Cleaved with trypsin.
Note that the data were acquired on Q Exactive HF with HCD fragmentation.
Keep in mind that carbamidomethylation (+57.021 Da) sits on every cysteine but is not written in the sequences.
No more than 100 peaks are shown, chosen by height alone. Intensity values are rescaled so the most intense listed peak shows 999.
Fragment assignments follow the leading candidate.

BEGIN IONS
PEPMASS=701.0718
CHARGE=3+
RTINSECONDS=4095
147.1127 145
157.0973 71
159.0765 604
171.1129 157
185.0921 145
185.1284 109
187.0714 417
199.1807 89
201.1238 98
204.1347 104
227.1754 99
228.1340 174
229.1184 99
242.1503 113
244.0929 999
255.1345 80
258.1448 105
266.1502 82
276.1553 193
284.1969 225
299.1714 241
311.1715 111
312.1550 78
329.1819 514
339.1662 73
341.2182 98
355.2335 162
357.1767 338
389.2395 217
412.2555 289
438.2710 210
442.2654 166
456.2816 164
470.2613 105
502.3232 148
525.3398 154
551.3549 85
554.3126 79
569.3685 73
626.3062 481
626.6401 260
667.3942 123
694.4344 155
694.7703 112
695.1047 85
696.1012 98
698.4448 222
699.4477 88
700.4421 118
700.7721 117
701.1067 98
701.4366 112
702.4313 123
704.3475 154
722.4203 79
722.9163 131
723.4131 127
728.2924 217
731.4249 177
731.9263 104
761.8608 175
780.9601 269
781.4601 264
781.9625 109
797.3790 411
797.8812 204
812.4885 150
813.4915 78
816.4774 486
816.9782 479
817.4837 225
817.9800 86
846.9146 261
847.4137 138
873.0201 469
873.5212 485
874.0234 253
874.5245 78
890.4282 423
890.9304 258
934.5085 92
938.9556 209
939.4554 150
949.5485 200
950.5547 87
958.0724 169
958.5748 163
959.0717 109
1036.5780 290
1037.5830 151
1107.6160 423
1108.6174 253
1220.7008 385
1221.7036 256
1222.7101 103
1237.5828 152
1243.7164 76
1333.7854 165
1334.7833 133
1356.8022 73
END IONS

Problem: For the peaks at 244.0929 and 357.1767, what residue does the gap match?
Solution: That is a gap of 113.0838, so it matches leucine or isoleucine (L/I) (residue mass 113.0841).

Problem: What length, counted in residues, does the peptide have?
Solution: A total of 20 residues.

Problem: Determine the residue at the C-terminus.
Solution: Lysine (K)

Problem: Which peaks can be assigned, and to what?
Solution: 147.11 [y1]; 276.16 [y2]; 389.24 [y3]; 502.32 [y4]; 698.44 [y6]; 812.49 [y7]; 949.55 [y8]; 1036.58 [y9]; 1107.62 [y10]; 554.31 [y10++]; 1220.70 [y11]; 1333.79 [y12]; 667.39 [y12++]; 731.42 [y13++]; 780.96 [y14++]; 816.48 [y15++]; 873.02 [y16++]; 958.07 [y18++]; 187.07 [b2]; 244.09 [b3]; 357.18 [b4]; 470.26 [b5]; 258.14 [y2-H2O]; 722.42 [y13-H2O++]; 722.92 [y13-NH3++]; 339.17 [b4-H2O]; 159.08 [a2]; 329.18 [a4]; 442.27 [a5]; 171.11 [int(GL)]; 185.13 [int(LA)]; 199.18 [int(LL-CO)]; 227.18 [int(LL)]; 228.13 [int(VQ)]; 242.15 [int(QI)]; 284.20 [int(GLL)]; 299.17 [int(AVQ)]; 311.17 [int(NPV)]; 341.22 [int(VQI)]; 355.23 [int(QIL)]; 412.26 [int(LAVQ)]; 699.45 [y6 iso1]; 723.41 [y13-NH3++ iso1]; 731.93 [y13++ iso1]; 781.46 [y14++ iso1]; 781.96 [y14++ iso2]; 813.49 [y7 iso1]; 816.98 [y15++ iso1]; 817.48 [y15++ iso2]; 817.98 [y15++ iso3]; 873.52 [y16++ iso1]; 874.02 [y16++ iso2]; 874.52 [y16++ iso3]; 950.55 [y8 iso1]; 958.57 [y18++ iso1]; 959.07 [y18++ iso2]; 1037.58 [y9 iso1]; 1108.62 [y10 iso1]; 1221.70 [y11 iso1]; 1222.71 [y11 iso2]; 1334.78 [y12 iso1]

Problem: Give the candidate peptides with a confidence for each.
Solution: N[+0.9840]AGLLAVQILASHNPVLLEK
ID confidence: high, 95%
Could also be: none

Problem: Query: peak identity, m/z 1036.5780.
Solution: Ion y9 is the peak at m/z 1036.5780: the last 9 residues (SHNPVLLEK), charge 1+.

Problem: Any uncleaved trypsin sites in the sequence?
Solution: Zero missed sites.

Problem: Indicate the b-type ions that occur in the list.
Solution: b2, b3, b4 and b5.

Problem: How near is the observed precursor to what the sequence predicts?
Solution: The expected m/z is 701.0720, making the error -0.3 ppm.